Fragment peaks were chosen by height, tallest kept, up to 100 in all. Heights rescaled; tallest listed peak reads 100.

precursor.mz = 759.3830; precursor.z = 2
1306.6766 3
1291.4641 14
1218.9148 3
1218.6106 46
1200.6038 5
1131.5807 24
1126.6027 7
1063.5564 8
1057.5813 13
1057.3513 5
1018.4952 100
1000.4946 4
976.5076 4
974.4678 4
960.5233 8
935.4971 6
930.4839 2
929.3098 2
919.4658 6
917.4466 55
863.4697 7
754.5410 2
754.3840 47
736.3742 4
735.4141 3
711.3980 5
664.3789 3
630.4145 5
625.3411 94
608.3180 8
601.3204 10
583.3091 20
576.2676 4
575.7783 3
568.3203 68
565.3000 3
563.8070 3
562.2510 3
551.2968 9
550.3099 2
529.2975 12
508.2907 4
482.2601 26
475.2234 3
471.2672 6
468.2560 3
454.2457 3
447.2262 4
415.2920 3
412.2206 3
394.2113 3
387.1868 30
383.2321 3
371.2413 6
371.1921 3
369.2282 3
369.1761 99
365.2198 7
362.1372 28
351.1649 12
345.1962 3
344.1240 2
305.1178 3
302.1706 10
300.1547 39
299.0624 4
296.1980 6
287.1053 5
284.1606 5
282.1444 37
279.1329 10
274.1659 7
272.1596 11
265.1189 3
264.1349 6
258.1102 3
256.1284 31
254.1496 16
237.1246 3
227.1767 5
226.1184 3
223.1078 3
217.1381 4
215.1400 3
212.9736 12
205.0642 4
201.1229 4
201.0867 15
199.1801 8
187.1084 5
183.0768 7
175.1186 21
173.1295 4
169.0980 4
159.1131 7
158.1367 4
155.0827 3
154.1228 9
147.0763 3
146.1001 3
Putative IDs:
  [Acetyl]-ASVSITYEGPPAQR (99%)
Modifications: acetylation on the N-terminus; Chemical formula: C66H104N18O23; Bond coverage: 10 of 13; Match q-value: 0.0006; Protein: TUG ubiquitin-like domain-containing protein (CHLRE_10g443650v5, A0A2K3DAN0)
Fragment assignments: 155.0827 -> int(GP), 159.1131 -> int(SV-CO), 169.0980 -> int(PA), 173.1295 -> int(SI-CO), 175.1186 -> y1, 183.0768 -> b2-H2O, 187.1084 -> int(SV), 201.0867 -> b2, 201.1229 -> int(SI), 215.1400 -> int(IT), 237.1246 -> int(TY-CO), 265.1189 -> int(TY), 272.1596 -> a3, 282.1444 -> b3-H2O, 284.1606 -> int(SIT-H2O), 300.1547 -> b3, 302.1706 -> int(SIT), 369.1761 -> b4-H2O, 387.1868 -> b4, 394.2113 -> int(PPAQ), 454.2457 -> y4-NH3, 471.2672 -> y4, 482.2601 -> b5-H2O, 551.2968 -> y5-NH3, 568.3203 -> y5, 583.3091 -> b6-H2O, 601.3204 -> b6, 608.3180 -> y6-NH3, 625.3411 -> y6, 736.3742 -> y7-H2O, 754.3840 -> y7, 917.4466 -> y8, 1018.4952 -> y9, 1131.5807 -> y10, 1200.6038 -> y11-H2O, 1218.6106 -> y11

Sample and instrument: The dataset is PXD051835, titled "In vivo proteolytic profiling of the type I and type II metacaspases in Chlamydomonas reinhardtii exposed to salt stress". This one is from Chlamydomonas reinhardtii. Sample details: material: cells; extract: N-terminal peptides enriched by strong cation exchange; mix: wild type (light label) and metacaspase mutant (heavy label). The sample was digested using trypsin. Mass spectrometer: Q Exactive HF. Fragmentation method: HCD.